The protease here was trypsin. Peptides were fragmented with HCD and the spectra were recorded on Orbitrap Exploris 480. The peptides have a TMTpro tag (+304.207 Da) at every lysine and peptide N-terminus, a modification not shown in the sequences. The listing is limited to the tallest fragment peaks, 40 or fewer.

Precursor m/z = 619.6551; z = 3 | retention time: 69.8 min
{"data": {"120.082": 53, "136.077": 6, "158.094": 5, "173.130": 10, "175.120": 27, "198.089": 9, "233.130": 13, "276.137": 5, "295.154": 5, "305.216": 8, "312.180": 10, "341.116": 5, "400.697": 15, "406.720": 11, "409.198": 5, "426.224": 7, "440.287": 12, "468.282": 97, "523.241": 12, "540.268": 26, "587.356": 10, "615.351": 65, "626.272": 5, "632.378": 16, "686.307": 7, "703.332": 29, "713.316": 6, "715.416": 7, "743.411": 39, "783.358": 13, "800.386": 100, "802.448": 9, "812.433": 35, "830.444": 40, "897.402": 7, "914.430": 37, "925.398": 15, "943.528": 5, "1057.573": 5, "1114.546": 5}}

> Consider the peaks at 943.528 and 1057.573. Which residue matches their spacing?
The step is 114.045; asparagine (N) has residue mass 114.043 and matches it.

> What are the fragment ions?
175.120 y1; 312.180 y2; 426.224 y3; 540.268 y4; 703.332 y5; 800.386 y6; 400.697 y6(2+); 914.430 y7; 1114.546 y9; 468.282 b1; 615.351 b2; 743.411 b3; 830.444 b4; 943.528 b5; 1057.573 b6; 158.094 y1-NH3; 295.154 y2-NH3; 409.198 y3-NH3; 523.241 y4-NH3; 686.307 y5-NH3; 783.358 y6-NH3; 897.402 y7-NH3; 812.433 b4-H2O; 440.287 a1; 587.356 a2; 715.416 a3; 802.448 a4; 276.137 int FQ; 626.272 int PYNNH; 120.082 imm F; 136.077 imm Y; 305.216 intact tag

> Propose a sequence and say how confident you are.
YFQSLNPYNNHR
Chance of being right: 99%

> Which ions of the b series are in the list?
b1, b2, b3, b4, b5 and b6.

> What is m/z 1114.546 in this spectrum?
That's y9 at m/z 1114.546, in other words the last 9 residues (SLNPYNNHR), charge 1+.

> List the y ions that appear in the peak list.
y1, y2, y3, y4, y5, y6, y7 and y9.